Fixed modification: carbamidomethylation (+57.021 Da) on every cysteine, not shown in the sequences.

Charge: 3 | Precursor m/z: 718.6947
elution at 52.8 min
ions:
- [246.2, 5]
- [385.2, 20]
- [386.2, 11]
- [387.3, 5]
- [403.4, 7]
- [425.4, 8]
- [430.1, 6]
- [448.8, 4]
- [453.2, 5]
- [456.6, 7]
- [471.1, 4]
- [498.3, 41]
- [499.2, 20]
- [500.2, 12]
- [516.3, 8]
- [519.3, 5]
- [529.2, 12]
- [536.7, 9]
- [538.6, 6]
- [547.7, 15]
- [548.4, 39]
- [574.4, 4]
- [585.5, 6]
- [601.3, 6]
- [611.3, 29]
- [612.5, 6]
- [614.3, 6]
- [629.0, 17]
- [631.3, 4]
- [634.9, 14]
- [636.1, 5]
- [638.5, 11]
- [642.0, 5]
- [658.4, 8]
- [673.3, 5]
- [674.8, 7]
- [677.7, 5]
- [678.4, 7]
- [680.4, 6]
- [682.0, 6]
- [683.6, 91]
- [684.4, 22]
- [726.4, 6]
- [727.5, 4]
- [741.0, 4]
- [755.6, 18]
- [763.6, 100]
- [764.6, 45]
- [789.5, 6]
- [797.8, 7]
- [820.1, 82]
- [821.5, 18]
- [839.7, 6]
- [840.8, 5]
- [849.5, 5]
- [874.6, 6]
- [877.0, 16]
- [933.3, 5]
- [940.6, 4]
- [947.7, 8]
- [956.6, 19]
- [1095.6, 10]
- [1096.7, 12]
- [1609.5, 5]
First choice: ELCLLCPGDSPAVAAAPERK
Posterior probability: 90%
Mods: only the fixed ones
Chemical formula: C91H152N26O30S2
Monoisotopic mass: 2153.0609 Da
Bonds covered: 7 of 19
Neutral mass: 2153.062 Da
Stretches of unproven order: E1-L2, C3-L4, G8-D9, S10-A16, P17-K20
Assigned peaks:
y4 529.2
y11 1096.7
y11++ 548.4
y13++ +GD 634.9
y14++ +P 683.6
y15++ +C 763.6
y16++ +L 820.1
y18++ +CL 956.6
b4 516.3
b6 +LC 789.5
b3-H2O 385.2
b4-H2O 498.3
b5-H2O 611.3
a5 601.3
b5-H2O M+1 612.5

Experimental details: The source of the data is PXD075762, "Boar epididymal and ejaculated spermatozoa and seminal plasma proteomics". Material from Sus scrofa domesticus was analysed. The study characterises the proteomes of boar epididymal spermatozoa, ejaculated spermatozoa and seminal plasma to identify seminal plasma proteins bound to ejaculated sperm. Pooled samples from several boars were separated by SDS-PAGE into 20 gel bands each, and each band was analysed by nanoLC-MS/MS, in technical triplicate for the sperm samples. SDS protein extraction, SDS-PAGE (4-20%) cut into 20 bands, in-gel digestion, C18 zip-tip cleanup; nanoLC (PepMap C18 50 cm, 90 min gradient) on LTQ Orbitrap Velos, positive DDA top-20 CID. The sample: strain: Pietrain; material: epididymal spermatozoa; health: mature fertile; fraction: gel band 15; extract: SDS extraction, SDS-PAGE in-gel tryptic digest. Digestion: trypsin. The instrument was LTQ Orbitrap Velos, and the fragmentation method was CID. Low-resolution MS/MS; allow 0.5 m/z on fragment masses.